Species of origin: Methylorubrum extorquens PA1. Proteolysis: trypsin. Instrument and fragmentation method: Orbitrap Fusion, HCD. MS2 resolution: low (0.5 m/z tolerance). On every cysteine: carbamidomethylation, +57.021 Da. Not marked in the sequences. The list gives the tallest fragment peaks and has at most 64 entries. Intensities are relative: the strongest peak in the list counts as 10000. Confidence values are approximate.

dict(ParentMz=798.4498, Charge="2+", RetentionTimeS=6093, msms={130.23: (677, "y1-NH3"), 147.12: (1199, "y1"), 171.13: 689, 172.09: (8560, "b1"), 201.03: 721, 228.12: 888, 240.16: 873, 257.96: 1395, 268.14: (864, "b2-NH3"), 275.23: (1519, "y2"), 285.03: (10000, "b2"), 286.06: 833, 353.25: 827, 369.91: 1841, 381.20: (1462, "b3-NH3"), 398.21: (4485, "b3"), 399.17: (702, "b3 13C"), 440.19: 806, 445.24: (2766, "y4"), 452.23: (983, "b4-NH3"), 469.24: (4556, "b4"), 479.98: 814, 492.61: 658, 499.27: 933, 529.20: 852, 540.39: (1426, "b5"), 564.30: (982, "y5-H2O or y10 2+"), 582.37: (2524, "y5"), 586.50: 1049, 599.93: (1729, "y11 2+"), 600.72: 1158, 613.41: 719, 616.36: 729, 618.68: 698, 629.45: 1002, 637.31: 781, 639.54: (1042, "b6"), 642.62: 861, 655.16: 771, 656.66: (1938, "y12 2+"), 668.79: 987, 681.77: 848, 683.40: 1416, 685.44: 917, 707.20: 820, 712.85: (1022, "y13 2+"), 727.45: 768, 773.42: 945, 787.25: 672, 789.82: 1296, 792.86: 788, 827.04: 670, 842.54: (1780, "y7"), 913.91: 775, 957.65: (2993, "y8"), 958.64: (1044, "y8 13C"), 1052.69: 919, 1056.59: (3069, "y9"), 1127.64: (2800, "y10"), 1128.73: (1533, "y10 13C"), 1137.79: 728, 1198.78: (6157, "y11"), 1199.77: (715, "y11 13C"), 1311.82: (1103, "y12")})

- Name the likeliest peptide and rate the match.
  [Carbamyl]-QLIAAVDFLHGIQK (high, 90%)